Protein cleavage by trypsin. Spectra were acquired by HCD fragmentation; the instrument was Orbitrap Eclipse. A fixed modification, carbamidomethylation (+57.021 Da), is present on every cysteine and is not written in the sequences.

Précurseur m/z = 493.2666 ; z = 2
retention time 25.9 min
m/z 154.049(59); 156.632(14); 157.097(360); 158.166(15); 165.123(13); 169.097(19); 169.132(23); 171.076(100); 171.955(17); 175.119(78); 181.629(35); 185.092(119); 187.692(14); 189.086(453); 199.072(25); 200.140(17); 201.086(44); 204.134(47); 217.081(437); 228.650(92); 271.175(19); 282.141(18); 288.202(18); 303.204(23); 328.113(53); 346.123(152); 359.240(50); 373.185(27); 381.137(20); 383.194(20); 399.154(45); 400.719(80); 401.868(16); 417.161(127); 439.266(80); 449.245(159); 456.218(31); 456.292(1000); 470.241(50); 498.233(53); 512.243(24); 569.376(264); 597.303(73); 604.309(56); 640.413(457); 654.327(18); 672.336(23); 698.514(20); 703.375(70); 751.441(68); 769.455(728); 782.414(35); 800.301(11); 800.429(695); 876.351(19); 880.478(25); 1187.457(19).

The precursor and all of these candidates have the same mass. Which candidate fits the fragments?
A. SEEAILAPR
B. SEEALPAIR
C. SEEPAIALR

The answer is B. Count the b and y ions that match: 9 for A, 11 for B and 7 for C.

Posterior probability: 99%
Interpreted peaks: 169.097 = int PA | 175.119 = y1 | 189.086 = a2 | 199.072 = b2-H2O | 201.086 = int EA | 217.081 = b2 | 228.650 = y4++ | 271.175 = y2-NH3 | 288.202 = y2 | 328.113 = b3-H2O | 346.123 = b3 | 359.240 = y3 | 399.154 = b4-H2O | 417.161 = b4 | 439.266 = y4-NH3 | 456.292 = y4 | 569.376 = y5 | 640.413 = y6 | 751.441 = y7-H2O | 769.455 = y7